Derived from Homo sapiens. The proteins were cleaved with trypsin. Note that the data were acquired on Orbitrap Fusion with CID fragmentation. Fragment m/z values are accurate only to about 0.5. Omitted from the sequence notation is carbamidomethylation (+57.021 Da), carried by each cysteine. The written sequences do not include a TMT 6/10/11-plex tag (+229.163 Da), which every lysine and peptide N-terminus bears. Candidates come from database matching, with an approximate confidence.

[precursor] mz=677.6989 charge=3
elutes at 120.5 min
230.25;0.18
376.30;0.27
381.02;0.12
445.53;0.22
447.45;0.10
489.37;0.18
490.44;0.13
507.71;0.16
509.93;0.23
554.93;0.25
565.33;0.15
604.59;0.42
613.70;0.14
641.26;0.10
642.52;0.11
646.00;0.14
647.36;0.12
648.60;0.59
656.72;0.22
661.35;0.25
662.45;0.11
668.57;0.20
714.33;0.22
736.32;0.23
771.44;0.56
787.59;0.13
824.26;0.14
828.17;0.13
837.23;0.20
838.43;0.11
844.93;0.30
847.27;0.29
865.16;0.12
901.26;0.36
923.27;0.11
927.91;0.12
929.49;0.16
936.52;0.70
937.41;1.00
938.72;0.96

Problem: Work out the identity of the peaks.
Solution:
mz,ion
648.60,y9(2+)
604.59,b8(2+) or y3
844.93,y12(2+)
376.30,y1
554.93,b7(2+)
661.35,y4
736.32,b4
714.33,b10(2+)
489.37,y2-H2O
824.26,y5
662.45,y4 isotope

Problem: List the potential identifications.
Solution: LMFDRSEVYGPMK
P(correct): 99%
Other possibilities: none

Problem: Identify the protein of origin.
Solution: Aminopeptidase N (ANPEP, P15144), residues 707 to 719.